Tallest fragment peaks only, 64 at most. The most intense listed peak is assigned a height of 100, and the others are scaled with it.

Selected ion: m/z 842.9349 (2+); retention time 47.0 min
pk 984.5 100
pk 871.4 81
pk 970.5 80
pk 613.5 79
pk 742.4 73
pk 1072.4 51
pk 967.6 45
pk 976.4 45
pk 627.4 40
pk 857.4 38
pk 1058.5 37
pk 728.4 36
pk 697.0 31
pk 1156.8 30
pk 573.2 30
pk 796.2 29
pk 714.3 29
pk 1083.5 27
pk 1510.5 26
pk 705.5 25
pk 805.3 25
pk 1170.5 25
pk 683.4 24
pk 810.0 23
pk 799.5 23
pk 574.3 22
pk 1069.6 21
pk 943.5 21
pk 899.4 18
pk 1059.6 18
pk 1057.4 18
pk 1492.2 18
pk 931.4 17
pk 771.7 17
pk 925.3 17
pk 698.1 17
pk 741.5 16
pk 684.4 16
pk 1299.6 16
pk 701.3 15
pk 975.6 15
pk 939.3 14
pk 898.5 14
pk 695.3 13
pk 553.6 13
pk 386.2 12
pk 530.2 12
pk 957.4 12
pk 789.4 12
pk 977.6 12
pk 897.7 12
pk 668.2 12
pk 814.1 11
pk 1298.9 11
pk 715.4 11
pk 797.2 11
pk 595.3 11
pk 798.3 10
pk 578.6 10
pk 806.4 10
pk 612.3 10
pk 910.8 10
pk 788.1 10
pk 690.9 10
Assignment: WAQESVIEDPE[+14.0157]LVR
Reliability: possible
Could also be: WAQESVIE[+14.0157]DPELVR [unlikely]; WAQESVIED[+14.0157]PELVR [unlikely]
The fragments leave the site open.
Species: Mus musculus; Precursor neutral mass: 1683.855 Da
Matched peaks for the first candidate:
pk 984.5 100 [y8]
pk 871.4 81 [y7]
pk 970.5 80 [none]
pk 613.5 79 [none]
pk 742.4 73 [y6]
pk 1072.4 51 [none]
pk 967.6 45 [none]
pk 976.4 45 [none]
pk 627.4 40 [y5]
pk 857.4 38 [none]
pk 1058.5 37 [b9]
pk 728.4 36 [none]
pk 697.0 31 [none]
pk 1156.8 30 [none]
pk 573.2 30 [none]
pk 796.2 29 [none]
pk 714.3 29 [y12++]
pk 1083.5 27 [y9]
pk 1510.5 26 [none]
pk 705.5 25 [none]
pk 805.3 25 [none]
pk 1170.5 25 [y10]
pk 683.4 24 [none]
pk 810.0 23 [none]
pk 799.5 23 [none]
pk 574.3 22 [none]
pk 1069.6 21 [none]
pk 943.5 21 [b8]
pk 899.4 18 [none]
pk 1059.6 18 [b9 isotope]
pk 1057.4 18 [none]
pk 1492.2 18 [none]
pk 931.4 17 [none]
pk 771.7 17 [none]
pk 925.3 17 [none]
pk 698.1 17 [none]
pk 741.5 16 [none]
pk 684.4 16 [none]
pk 1299.6 16 [y11]
pk 701.3 15 [b6]
pk 975.6 15 [none]
pk 939.3 14 [none]
pk 898.5 14 [none]
pk 695.3 13 [none]
pk 553.6 13 [none]
pk 386.2 12 [b3]
pk 530.2 12 [y4]
pk 957.4 12 [none]
pk 789.4 12 [none]
pk 977.6 12 [none]
pk 897.7 12 [none]
pk 668.2 12 [none]
pk 814.1 11 [none]
pk 1298.9 11 [none]
pk 715.4 11 [none]
pk 797.2 11 [none]
pk 595.3 11 [none]
pk 798.3 10 [none]
pk 578.6 10 [none]
pk 806.4 10 [none]
pk 612.3 10 [none]
pk 910.8 10 [none]
pk 788.1 10 [none]
pk 690.9 10 [none]

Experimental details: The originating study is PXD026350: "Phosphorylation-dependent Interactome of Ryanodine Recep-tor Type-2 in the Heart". The analysed material came from Mus musculus. Sample details: material: heart ventricle lysate. Peptides were generated by digestion with trypsin. The spectra come from LTQ Orbitrap Discovery, and fragmentation was by CID. Fragment m/z values are accurate only to about 0.5.